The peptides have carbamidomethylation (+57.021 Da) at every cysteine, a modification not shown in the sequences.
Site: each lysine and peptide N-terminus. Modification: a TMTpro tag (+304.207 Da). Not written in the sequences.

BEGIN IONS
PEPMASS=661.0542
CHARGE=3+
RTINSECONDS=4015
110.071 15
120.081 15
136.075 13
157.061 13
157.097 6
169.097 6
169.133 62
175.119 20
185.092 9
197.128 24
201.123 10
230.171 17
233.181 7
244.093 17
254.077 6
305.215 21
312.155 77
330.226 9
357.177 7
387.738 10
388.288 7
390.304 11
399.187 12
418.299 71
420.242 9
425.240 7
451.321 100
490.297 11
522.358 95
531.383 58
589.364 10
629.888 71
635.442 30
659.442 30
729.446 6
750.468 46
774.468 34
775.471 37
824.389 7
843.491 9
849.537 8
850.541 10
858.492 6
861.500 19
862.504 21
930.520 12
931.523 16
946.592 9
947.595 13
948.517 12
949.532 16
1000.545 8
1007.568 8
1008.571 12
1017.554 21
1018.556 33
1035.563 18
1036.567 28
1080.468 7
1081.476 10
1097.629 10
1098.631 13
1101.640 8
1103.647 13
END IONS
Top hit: LLQDSSSPVDLAK
Assignment confidence: 0.99
PTMs: only the fixed ones | Formula: C75[13C]14H151N17[15N]4O28 | Monoisotopic mass: 1980.1389 Da | Precursor mass error: +1.0 ppm | Share of listed intensity explained: 61% | Backbone bonds with an ion: 11 of 12 | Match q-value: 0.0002 | Protein match: Nuclear receptor coactivator 2 (NCOA2, Q15596) | Protein positions: 693-705 | Organism: Homo sapiens | Stretches of unproven order: none
Marked peaks: internal-SP-CO at 157.097, internal-PV-CO at 169.133, internal-SP at 185.092, internal-PV at 197.128, internal-QD at 244.093, intact tag at 305.215, internal-PVD at 312.155, internal-LQD at 357.177, a1 at 390.304, internal-SPVD at 399.187, b1 at 418.299, internal-PVDL at 425.240, y1 at 451.321, y2 at 522.358, b2 at 531.383, y3 at 635.442, b3 at 659.442, y4 at 750.468, b4 at 774.468, b5-H2O at 843.491, y5 at 849.537, b5 at 861.500, b6-H2O at 930.520, y6 at 946.592, a7 at 1007.568, b7-H2O at 1017.554, b7 at 1035.563

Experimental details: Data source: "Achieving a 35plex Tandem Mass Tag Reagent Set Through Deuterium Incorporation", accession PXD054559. Taxonomy: Homo sapiens. The sample: material: cells. The protease here was trypsin. Tandem mass spectra were obtained by HCD.